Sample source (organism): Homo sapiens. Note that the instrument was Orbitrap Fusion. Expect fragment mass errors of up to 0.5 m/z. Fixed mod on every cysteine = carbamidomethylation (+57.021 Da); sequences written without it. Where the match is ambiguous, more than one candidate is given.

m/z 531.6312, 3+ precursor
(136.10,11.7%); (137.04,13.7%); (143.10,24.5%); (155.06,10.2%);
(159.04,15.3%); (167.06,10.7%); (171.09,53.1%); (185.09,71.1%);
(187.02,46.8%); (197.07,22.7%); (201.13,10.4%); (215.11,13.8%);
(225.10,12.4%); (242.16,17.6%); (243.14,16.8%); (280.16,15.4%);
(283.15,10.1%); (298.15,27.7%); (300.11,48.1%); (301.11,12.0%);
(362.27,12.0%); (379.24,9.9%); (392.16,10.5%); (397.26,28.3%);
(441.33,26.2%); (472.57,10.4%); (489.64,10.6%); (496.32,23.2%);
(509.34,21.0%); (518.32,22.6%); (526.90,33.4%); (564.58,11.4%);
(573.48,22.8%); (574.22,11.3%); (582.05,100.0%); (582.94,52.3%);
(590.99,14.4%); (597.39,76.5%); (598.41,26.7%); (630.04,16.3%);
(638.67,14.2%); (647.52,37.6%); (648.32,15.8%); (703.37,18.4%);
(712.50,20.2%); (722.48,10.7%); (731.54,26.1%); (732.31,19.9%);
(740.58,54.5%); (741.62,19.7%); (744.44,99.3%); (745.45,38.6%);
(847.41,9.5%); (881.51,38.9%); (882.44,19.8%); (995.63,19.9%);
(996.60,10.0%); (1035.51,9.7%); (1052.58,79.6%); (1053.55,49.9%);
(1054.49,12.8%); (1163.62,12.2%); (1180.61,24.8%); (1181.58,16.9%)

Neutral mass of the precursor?
With 1.00728 as the proton mass, (m/z − 1.00728) × 3 = 1591.872 Da.

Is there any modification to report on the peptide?
Yes, report a heavy SILAC label on R14.

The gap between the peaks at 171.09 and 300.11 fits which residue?
The two peaks differ by 129.02; this matches glutamate (E), residue mass 129.04.

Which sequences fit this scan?
LGELQGNHFTVVLR[Label:13C(6)15N(4)]
Est. probability: 99%

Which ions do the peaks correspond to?
  143.10 a2
  167.06 y1-H2O
  171.09 b2
  185.09 y1
  280.16 y2-H2O
  298.15 y2
  300.11 b3
  379.24 y3-H2O
  397.26 y3
  441.33 y7++
  496.32 y4
  526.90 y9++
  590.99 y10++
  597.39 y5
  598.41 y5 13C
  647.52 y11++
  731.54 y13-H2O++
  740.58 y13++
  744.44 y6
  745.45 y6 13C
  881.51 y7
  882.44 y7 13C
  995.63 y8
  996.60 y8 13C
  1035.51 y9-NH3
  1052.58 y9
  1053.55 y9 13C
  1163.62 y10-NH3
  1180.61 y10
  1181.58 y10 13C